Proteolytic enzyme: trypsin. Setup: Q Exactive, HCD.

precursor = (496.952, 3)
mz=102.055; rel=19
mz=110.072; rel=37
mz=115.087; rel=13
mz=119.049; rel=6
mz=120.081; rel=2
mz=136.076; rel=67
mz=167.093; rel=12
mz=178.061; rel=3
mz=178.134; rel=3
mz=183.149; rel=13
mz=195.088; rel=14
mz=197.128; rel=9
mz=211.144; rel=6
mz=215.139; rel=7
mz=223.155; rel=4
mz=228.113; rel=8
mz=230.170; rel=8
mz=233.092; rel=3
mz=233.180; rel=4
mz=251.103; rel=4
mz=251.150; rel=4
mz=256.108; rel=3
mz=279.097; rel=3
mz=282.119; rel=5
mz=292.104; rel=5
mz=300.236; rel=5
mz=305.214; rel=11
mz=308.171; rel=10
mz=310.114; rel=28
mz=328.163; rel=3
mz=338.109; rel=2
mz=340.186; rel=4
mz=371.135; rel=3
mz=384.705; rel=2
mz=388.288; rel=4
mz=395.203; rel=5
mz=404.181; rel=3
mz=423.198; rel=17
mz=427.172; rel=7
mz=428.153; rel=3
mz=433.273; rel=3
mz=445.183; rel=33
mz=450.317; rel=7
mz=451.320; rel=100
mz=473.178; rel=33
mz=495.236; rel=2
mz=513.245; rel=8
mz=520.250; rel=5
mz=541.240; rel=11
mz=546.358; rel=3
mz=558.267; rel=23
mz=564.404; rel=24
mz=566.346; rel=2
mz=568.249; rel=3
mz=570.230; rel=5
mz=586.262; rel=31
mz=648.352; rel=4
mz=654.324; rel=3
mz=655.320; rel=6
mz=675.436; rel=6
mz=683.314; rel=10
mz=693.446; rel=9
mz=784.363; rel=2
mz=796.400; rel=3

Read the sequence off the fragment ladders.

Neutral mass 1487.834 Da (precursor m/z 496.952, 3+).

y ladder, read from the C-terminal end, beginning with water plus a proton (19.018):
y1 451.320: +432.302 = K(+304.21)
y2 564.404: +113.084 = L/I
y3 693.446: +129.042 = E
From the last y ion to the intact peptide (MH+): 795.40 = a gap of unknown composition

b ladder as read from the N-terminus, with a proton (1.007) as the base:
b2 279.097: +278.090 = a gap that could be D + Y, or F + M, or M + M(+15.99)
b4 473.178: +194.081 = a gap that could be G + H
b5 586.262: +113.084 = L/I
b6 683.314: +97.052 = P
b7 796.400: +113.086 = L/I
End of the b ladder to MH+ - H2O: 674.43 = a gap of unknown composition

These singly charged ions give only part of the sequence: (278.090 Da)(194.081 Da)LPLELK(+304.21). Each L may be isoleucine.

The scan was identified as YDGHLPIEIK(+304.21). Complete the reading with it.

278.090: YD, 278.090 by calculation
194.081: GH, 194.080 by calculation
Its calculated mass is 1487.831 Da, and the precursor gives 1487.834.

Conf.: firm, 99%
Annotation: 451.320 y1; 564.404 y2; 693.446 y3; 279.097 b2; 473.178 b4; 586.262 b5; 683.314 b6; 796.400 b7; 675.436 y3-H2O; 568.249 b5-H2O; 251.103 a2; 445.183 a4; 558.267 a5; 655.320 a6; 167.093 internal GH-CO; 183.149 internal LP-CO; 195.088 internal GH; 211.144 internal LP; 223.155 internal HL-CO; 251.150 internal HL; 308.171 internal GHL; 310.114 internal DGH; 340.186 internal PIE; 423.198 internal DGHL; 102.055 E immonium; 110.072 H immonium; 136.076 Y immonium; 305.214 cleaved tag